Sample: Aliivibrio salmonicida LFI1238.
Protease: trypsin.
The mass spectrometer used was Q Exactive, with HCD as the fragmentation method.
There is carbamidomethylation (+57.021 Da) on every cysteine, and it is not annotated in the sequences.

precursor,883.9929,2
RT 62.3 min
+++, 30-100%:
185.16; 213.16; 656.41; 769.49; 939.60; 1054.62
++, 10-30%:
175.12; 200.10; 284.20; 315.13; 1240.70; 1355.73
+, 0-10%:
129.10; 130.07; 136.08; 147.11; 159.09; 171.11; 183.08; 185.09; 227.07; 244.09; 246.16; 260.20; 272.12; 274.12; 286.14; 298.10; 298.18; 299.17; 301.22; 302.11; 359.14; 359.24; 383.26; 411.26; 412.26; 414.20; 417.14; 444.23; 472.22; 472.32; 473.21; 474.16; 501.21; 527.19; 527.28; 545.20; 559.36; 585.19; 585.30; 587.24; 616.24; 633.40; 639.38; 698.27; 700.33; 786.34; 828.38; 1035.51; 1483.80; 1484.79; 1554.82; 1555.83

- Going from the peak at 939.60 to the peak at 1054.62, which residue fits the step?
  Subtraction gives 115.02, which matches the residue mass of aspartate (D) (115.03).

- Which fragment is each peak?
  175.12 [y1 +R] | 246.16 [y2 +A] | 359.24 [y3 +L] | 472.32 [y4 +L] | 559.36 [y5 +S] | 656.41 [y6 +P] | 769.49 [y7 +I] | 939.60 [y9 +GI] | 1054.62 [y10 +D] | 1240.70 [y11 +W] | 1355.73 [y12 +D] | 1483.80 [y13 +Q] | 1554.82 [y14 +A] | 213.16 [b2 +IV] | 284.20 [b3 +A] | 412.26 [b4 +Q] | 527.28 [b5 +D] | 828.38 [b7 +WD] | 639.38 [y6-NH3] | 185.16 [a2] | 171.11 [int. VA] | 185.09 [int. PS] | 200.10 [int. AQ] | 244.09 [int. QD] | 274.12 [int. DW-CO] | 286.14 [int. DGI] | 298.18 [int. IPS] | 299.17 [int. VAQ] | 302.11 [int. DW] | 315.13 [int. AQD] | 359.14 [int. WDG] | 411.26 [int. IIPS] | 414.20 [int. VAQD] | 417.14 [int. DWD] | 472.22 [int. WDGI] | 474.16 [int. DWDG] | 501.21 [int. AQDW] | 545.20 [int. QDWD] | 159.09 [W immonium] | 1484.79 [y13 13C] | 1555.83 [y14 13C]

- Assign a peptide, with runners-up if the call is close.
  1. IVAQDWDGIIPSLLAR (0.99)